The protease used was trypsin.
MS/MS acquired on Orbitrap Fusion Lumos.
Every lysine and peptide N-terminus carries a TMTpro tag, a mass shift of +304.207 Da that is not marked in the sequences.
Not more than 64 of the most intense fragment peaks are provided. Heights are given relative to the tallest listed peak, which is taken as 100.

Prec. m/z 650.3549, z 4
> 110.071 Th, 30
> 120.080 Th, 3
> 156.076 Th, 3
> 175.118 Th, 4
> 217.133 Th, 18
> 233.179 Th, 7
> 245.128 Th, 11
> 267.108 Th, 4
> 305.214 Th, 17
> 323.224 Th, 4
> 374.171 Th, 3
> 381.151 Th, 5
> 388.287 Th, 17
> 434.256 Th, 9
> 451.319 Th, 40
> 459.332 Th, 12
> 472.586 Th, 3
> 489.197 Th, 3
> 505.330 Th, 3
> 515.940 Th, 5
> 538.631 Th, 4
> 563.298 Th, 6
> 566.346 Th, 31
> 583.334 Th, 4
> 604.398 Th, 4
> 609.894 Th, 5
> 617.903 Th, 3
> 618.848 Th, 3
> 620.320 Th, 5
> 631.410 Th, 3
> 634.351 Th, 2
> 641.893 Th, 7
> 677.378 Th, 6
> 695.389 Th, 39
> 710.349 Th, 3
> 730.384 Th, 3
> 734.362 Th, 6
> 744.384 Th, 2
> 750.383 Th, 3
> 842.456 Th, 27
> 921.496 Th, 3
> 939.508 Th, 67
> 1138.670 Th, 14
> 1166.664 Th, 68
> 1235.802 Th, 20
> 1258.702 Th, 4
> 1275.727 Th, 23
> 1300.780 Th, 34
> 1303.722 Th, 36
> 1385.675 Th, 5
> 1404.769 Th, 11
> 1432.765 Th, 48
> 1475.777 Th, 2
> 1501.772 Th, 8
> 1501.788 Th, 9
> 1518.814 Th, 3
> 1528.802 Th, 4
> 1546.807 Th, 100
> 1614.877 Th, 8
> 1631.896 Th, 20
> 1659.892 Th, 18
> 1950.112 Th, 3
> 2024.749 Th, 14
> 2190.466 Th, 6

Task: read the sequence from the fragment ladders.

Neutral precursor mass: 2597.390 Da, from m/z 650.3549 at charge 4+.

y ladder from the C-terminus, baseline water + proton = 19.018:
y1 451.319: +432.301 = K(+304.21)
y2 566.346: +115.027 = D
y3 695.389: +129.043 = E
y4 842.456: +147.067 = F
y5 939.508: +97.052 = P
MH+ minus the last y ion: 1658.89 = an unread stretch

b series, read from the N-terminus, beginning at a proton (1.007):
b1 434.256: +433.249 = E with the terminal +304.21
b2 563.298: +129.042 = E
b3 620.320: +57.022 = G
b4 734.362: +114.042 = N
b5 1166.664: +432.302 = K(+304.21)
b6 1303.722: +137.058 = H
b7 1432.765: +129.043 = E
b8 1546.807: +114.042 = N
b9 1659.892: +113.085 = L/I

The peptide assignment is EEGNKHENIPFEDK, for which the calculated mass is 2597.391 Da. These steps cannot tell L from I.

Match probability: 99%
Interpreted peaks:
  110.071 imm(H)
  120.080 imm(F)
  217.133 internal PF-CO
  245.128 internal PF
  267.108 internal HE
  305.214 cleaved tag
  374.171 internal PFE
  381.151 internal HEN
  434.256 b1
  451.319 y1
  489.197 internal PFED
  563.298 b2
  566.346 y2
  620.320 b3
  677.378 y3-H2O
  695.389 y3
  734.362 b4
  842.456 y4
  921.496 y5-H2O
  939.508 y5
  1138.670 a5
  1166.664 b5
  1275.727 a6
  1303.722 b6
  1404.769 a7
  1432.765 b7
  1518.814 a8
  1528.802 b8-H2O
  1546.807 b8
  1631.896 a9
  1659.892 b9